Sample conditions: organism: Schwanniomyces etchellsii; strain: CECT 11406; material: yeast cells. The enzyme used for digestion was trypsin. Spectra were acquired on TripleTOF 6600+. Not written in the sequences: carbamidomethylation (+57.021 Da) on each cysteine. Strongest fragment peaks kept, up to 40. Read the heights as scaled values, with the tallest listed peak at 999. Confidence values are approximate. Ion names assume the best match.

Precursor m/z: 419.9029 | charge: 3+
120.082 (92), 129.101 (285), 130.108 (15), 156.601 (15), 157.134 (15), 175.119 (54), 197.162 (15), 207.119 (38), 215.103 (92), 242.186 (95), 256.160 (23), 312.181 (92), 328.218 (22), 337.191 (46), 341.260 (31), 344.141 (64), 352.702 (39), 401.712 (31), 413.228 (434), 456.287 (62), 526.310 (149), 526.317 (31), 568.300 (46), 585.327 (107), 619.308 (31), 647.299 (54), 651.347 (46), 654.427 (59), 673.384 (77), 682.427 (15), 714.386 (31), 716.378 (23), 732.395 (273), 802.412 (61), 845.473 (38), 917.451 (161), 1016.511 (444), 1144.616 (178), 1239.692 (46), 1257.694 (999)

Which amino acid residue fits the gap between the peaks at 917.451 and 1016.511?
The interval measures 99.060 and matches valine (V), residue mass 99.068.

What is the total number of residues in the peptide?
10 residues long.

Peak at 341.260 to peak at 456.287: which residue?
They sit 115.027 apart, and that matches aspartate (D) (residue mass 115.027).

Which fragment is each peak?
y1 +R: 175.119
y2 +H: 312.181
y3 +T: 413.228
y3 2+: 207.119
y4 +I: 526.310
y5 +F: 673.384
y5 2+: 337.191
y6 +E: 802.412
y6 2+: 401.712
y7 +D: 917.451
y8 +V: 1016.511
y9 +K: 1144.616
b2 +LK: 242.186
b3 +V: 341.260
b4 +D: 456.287
b5 +E: 585.327
b6 +F: 732.395
b7 +I: 845.473
b5-NH3: 568.300
b6-H2O: 714.386
parent: 1257.694
int. VD: 215.103
Imm-F: 120.082

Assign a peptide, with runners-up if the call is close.
LKVDEFITHR - probable, 90%; alternatively IKVDEFITHR - unlikely, 10%

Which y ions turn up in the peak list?
y1, y2, y3, y4, y5, y6, y7, y8 and y9.

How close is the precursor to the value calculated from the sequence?
With a calculated m/z of 419.9032, the error comes to -0.7 ppm.

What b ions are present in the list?
b2, b3, b4, b5, b6 and b7.

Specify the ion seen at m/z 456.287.
At m/z 456.287: b4, corresponding to the first 4 residues (LKVD), charge 1+.